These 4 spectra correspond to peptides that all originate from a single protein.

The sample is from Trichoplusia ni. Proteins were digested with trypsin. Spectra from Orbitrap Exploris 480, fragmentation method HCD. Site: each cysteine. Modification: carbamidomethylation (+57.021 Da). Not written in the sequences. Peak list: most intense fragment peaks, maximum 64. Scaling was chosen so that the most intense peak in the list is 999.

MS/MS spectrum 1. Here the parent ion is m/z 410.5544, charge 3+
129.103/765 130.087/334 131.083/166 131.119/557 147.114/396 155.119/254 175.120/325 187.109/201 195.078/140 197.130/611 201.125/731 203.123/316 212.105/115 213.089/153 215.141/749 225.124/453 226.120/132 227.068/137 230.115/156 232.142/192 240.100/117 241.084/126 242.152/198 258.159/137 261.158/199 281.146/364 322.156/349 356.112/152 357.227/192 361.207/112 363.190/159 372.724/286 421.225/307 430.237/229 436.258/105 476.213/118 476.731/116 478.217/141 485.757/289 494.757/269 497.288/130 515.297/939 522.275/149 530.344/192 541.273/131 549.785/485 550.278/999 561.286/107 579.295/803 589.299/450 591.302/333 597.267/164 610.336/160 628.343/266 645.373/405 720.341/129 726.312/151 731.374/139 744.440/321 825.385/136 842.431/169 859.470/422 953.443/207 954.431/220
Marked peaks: y9-NH3++ 550.278 | y1-H2O 129.103 | y9-H2O++ 549.785 | b2-NH3 225.124 | y7 859.470 | y5 645.373 | y1 147.114 | y1-NH3 130.087 | y6 744.440 | y8-H2O++ 485.757 | y6++ 372.724 | y8++ 494.757 | y5-NH3 628.343 | y7++ 430.237 | y2 261.158 | b2 242.152 | y4 530.344 | y2++ 131.083
Candidate: LQEDVDRLNK
Reliability: 0.99
Alternatives: none close

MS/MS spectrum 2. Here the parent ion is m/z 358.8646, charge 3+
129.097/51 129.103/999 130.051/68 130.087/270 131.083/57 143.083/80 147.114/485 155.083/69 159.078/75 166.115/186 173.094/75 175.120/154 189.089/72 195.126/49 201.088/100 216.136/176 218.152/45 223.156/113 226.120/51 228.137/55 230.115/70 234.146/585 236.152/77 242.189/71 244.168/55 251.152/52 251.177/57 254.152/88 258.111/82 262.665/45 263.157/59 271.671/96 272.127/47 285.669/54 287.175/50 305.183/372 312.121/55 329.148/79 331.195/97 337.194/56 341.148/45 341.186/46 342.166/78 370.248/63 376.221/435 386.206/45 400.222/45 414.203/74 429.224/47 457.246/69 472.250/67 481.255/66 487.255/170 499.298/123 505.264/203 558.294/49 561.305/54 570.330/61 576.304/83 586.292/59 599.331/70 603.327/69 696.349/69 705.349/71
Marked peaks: y1-H2O 129.103 | y2 234.146 | y1 147.114 | y4 376.221 | y3 305.183 | y1-NH3 130.087 | y5 505.264 | y2-H2O 216.136 | y5-H2O 487.255 | b4 499.298 | internal EA 201.088 | y6 576.304 | internal QE 258.111 | internal AA 143.083 | internal QEA 329.148 | internal AS 159.078 | internal EA-CO 173.094 | y7 705.349 | b2 242.189 | internal AAS 230.115 | internal KQEA 457.246 | y9-H2O++ 472.250 | y9++ 481.255 | b3 370.248 | b5 570.330 | internal AS-CO 131.083 | b5++ 285.669 | y3-H2O 287.175 | y6-H2O 558.294 | internal AEA 272.127 | b6-H2O++ 341.186 | internal KQE 386.206
Candidate: LKQEAEAASK
Reliability: 0.99
Alternatives: none close

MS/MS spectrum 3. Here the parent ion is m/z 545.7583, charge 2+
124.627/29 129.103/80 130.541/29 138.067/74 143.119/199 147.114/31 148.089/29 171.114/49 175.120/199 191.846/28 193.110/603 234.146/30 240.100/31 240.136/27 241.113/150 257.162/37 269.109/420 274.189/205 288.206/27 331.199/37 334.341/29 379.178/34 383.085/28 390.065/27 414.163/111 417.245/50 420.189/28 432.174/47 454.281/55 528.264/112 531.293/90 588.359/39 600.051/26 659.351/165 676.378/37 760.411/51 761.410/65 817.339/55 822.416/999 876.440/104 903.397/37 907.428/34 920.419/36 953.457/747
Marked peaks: y6 822.416 | y7 953.457 | b2 269.109 | y2 274.189 | y1 175.120 | y5 659.351 | a2 241.113 | b3-H2O 414.163 | y4 531.293 | b6 817.339 | b3 432.174 | y2-NH3 257.162 | internal YQQ 420.189
Candidate: HMYQQEVR
Reliability: 0.99
Alternatives: none close

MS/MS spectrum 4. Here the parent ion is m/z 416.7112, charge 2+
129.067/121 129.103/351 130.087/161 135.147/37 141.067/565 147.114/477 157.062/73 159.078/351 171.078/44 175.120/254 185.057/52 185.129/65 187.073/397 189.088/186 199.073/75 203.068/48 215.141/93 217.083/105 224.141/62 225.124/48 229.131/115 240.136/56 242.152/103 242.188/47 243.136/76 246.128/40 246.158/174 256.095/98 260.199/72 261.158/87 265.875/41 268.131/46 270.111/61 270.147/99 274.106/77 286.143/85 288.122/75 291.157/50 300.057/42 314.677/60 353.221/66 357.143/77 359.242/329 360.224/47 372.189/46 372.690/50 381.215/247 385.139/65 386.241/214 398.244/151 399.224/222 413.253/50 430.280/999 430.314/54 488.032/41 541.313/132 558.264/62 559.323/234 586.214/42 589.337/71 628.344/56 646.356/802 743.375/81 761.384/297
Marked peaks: y4 430.280 | y6 646.356 | b2 187.073 | a2 159.078 | y3 359.242 | y7 761.384 | y1 175.120 | y5 559.323 | internal SE-CO 189.088 | y2 246.158 | y5-H2O 541.313 | y2-NH3 229.131 | internal SE 217.083 | b3-H2O 256.095 | y7-H2O 743.375 | b3 274.106 | internal SE-H2O 199.073 | internal SEA 288.122 | internal AI 185.129 | b4-H2O 385.139 | internal SEA-H2O 270.111 | y6-H2O++ 314.677 | y6-H2O 628.344 | internal DS-H2O 185.057 | y4-NH3 413.253 | internal DS 203.068 | y7-H2O++ 372.189
Candidate: ADSEAIAR
Reliability: 0.99
Alternatives: none close

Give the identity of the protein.
Rho-associated protein kinase let-502 (LOC113493196, A0A7E5VF05).

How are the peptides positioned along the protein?
LKQEAEAASK (553-562), HMYQQEVR (674-681), ADSEAIAR (884-891), LQEDVDRLNK (971-980).

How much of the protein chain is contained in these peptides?
The coverage comes to 36 of 1355 residues, or 3%.